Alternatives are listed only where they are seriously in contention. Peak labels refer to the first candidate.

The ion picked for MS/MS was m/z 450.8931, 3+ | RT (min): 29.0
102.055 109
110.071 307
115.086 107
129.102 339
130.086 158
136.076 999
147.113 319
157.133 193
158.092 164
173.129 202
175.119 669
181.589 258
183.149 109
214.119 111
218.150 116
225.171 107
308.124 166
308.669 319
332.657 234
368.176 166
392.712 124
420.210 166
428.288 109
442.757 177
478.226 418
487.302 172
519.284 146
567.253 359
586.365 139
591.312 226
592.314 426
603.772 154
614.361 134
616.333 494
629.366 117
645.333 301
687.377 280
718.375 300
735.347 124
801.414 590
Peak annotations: y1 (147.113), y4 (420.210), y5 (519.284), y6 (616.333), y6++ (308.669), y7 (687.377), y8++ (392.712), b6 (567.253), b7++ (332.657), b8 (735.347), b8++ (368.176), y1-H2O (129.102), y1-NH3 (130.086), immonium E (102.055), immonium H (110.071)
Proposed peptide: SVHN[Deamidated]GAPAPVSGEK - 80%; or anything else - 20%
Neutral mass: 1349.657 Da

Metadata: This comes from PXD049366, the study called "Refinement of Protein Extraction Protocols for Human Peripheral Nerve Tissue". Derived from Homo sapiens. Sample details: material: sural nerve tissue, fresh frozen; extract: RIPA buffer then 8 M urea, Bullet Blender; dose: 10000 µg tissue. The protease here was trypsin. Note that the data were acquired on Orbitrap Eclipse with HCD fragmentation.